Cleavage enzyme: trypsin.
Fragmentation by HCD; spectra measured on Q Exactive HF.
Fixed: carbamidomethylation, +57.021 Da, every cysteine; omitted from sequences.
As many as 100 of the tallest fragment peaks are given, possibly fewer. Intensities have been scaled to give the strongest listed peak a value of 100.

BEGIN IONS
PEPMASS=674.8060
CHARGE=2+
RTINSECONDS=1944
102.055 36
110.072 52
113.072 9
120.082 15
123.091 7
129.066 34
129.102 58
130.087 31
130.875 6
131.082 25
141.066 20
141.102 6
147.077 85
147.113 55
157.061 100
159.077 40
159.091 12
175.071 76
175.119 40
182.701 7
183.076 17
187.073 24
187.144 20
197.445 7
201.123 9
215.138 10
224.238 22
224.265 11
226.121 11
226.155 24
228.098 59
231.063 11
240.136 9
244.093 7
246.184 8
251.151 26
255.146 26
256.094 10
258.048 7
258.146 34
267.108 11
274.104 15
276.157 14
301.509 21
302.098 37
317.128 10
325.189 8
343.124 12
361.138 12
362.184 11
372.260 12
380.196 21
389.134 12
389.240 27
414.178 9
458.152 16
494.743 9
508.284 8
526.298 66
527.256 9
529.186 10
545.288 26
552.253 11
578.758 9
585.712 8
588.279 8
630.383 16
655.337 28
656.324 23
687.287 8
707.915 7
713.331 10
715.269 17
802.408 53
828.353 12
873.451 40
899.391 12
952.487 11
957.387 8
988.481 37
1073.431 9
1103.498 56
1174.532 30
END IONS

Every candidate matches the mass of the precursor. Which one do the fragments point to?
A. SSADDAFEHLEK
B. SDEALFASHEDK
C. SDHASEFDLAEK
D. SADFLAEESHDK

A = SSADDAFEHLEK. Matched b and y ion counts: 14 for A, 1 for B, 2 for C and 3 for D.

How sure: 0.99
Labelled peaks: 147.113: y1 +K, 276.157: y2 +E, 389.240: y3 +L, 526.298: y4 +H, 655.337: y5 +E, 802.408: y6 +F, 873.451: y7 +A, 988.481: y8 +D, 494.743: y8++, 1103.498: y9 +D, 552.253: y9++, 1174.532: y10 +A, 175.071: b2 +SS, 361.138: b4 +AD, 129.102: y1-H2O, 130.087: y1-NH3, 258.146: y2-H2O, 508.284: y4-H2O, 578.758: y10-H2O++, 157.061: b2-H2O, 228.098: b3-H2O, 343.124: b4-H2O, 458.152: b5-H2O, 529.186: b6-H2O, 147.077: a2, 131.082: int. SA-CO, 141.066: int. SA-H2O, 159.077: int. SA, 187.073: int. AD, 231.063: int. DD, 251.151: int. HL, 256.094: int. SAD-H2O, 267.108: int. EH, 274.104: int. SAD, 302.098: int. ADD, 362.184: int. EHL-H2O, 380.196: int. EHL, 414.178: int. FEH, 102.055: immonium E, 110.072: immonium H, 120.082: immonium F